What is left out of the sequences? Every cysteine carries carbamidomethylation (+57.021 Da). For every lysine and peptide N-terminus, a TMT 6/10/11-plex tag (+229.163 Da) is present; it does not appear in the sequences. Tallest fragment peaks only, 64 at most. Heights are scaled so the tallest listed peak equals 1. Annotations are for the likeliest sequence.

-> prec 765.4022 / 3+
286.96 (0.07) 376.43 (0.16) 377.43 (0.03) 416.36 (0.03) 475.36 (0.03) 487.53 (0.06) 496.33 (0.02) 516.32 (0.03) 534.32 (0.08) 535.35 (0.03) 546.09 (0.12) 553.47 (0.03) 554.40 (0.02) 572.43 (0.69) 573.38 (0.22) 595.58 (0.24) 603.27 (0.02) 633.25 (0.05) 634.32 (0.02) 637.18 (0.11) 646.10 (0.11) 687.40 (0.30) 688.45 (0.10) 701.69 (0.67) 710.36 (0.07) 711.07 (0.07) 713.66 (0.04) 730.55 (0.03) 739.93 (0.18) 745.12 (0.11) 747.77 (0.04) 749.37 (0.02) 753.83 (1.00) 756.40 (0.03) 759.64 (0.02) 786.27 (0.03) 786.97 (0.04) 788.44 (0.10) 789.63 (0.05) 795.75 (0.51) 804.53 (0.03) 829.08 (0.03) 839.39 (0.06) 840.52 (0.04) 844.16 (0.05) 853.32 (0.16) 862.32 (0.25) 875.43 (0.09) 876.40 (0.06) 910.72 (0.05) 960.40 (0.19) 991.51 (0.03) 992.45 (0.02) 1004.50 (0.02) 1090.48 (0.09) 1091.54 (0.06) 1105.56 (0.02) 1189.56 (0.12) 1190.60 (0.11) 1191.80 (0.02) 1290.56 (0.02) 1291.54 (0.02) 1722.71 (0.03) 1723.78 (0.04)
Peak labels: 376.43 y1, 475.36 y2, 572.43 y3, 687.40 y4, 788.44 y5, 875.43 y6, 1004.50 y7, 1105.56 y8, 553.47 y8++, 603.27 y9++, 416.36 b2, 991.51 b7, 1090.48 b8, 546.09 b8++, 1189.56 b9, 595.58 b9++, 1290.56 b10, 646.10 b10++, 753.83 b12++, 804.53 b13++, 1722.71 b14, 862.32 b14++, 960.40 b16++, 745.12 b12-H2O++, 795.75 b13-H2O++, 637.18 b10-H2O++ or b10-NH3++, 853.32 b14-H2O++ or b14-NH3++, 377.43 y1 13C, 573.38 y3 13C, 688.45 y4 13C, 789.63 y5 13C, 992.45 b7 13C, 1091.54 b8 13C, 1190.60 b9 13C, 1291.54 b10 13C
Plausible peptides:
#1 SVACQTDVVTESTDPVK (99%)
Mods: only the fixed ones
Molecular formula: C91[13C]8H166N22[15N]2O35S
Precursor error: -1.3 ppm
Intensity explained: 73%
Bonds covered: 11 of 16
From protein: Cortactin-binding protein 2 (Cttnbp2, B9EJA2)
Taxon: Mus musculus
Order not shown by the fragments: S1-V2, A3-D7

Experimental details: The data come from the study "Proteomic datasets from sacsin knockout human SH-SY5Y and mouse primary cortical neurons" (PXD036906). The sample comes from Mus musculus. Proteolysis was carried out with trypsin. Fragmentation type: CID. MS2 resolution: low (0.5 m/z tolerance).